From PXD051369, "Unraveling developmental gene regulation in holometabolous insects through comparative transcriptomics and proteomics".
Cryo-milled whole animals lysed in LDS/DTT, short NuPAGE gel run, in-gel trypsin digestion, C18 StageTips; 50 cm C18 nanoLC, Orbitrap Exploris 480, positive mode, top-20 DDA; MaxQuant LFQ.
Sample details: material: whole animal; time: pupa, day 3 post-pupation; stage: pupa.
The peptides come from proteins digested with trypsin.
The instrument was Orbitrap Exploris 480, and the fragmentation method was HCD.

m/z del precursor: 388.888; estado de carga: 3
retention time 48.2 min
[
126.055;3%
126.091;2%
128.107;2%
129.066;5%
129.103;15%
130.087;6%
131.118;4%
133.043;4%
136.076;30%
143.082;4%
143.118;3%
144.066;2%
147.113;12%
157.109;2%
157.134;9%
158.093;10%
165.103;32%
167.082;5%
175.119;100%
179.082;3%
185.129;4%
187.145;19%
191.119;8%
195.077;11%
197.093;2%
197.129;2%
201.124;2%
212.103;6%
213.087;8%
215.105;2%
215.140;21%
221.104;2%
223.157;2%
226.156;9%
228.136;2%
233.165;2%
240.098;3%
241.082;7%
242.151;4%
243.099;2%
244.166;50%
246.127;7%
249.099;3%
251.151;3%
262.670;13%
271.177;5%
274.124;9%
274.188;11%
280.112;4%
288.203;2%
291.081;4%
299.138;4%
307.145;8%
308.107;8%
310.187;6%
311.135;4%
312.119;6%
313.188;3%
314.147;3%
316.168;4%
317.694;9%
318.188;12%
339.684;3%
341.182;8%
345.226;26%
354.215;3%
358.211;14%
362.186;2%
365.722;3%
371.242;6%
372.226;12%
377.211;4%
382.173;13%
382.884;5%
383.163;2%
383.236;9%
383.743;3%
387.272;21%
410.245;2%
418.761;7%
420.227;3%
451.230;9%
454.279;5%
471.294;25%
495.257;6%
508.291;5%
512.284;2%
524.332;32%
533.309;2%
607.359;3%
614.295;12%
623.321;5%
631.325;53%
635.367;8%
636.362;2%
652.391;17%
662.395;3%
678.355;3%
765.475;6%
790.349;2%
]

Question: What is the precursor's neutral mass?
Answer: 1163.642 Da, i.e. (m/z − 1.00728) × 3.

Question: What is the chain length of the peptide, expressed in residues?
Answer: Peptide length = 10 residues.

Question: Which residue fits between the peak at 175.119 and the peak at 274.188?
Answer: Observed difference: 99.069. Matching residue: valine (V). Residue mass: 99.068.

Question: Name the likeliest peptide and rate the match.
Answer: QEAALQHLVR
Certainty: 0.99
Not ruled out: none found

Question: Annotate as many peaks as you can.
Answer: 157.109 y1-H2O, 158.093 y1-NH3, 175.119 y1, 240.098 b2-H2O, 241.082 b2-NH3, 262.670 y4++, 274.188 y2, 311.135 b3-H2O, 312.119 b3-NH3, 313.188 internal-ALQ, 318.188 y5-NH3++, 382.173 b4-H2O, 382.884 prec-H2O+++, 387.272 y3, 410.245 y7-NH3++, 418.761 y7++, 454.279 y8++, 495.257 b5-H2O, 524.332 y4, 623.321 b6-H2O, 635.367 y5-NH3, 652.391 y5, 765.475 y6

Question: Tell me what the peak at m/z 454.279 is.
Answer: The annotation at m/z 454.279 is y8++, which stands for the last 8 residues (AALQHLVR), charge 2+.

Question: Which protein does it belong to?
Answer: Nesprin-1 (A0A8R2LZE5), residues 1041 to 1050 (not unique: other genes encoding it, 8).

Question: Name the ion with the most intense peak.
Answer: m/z 175.119: y1, the last residue (R), charge 1+.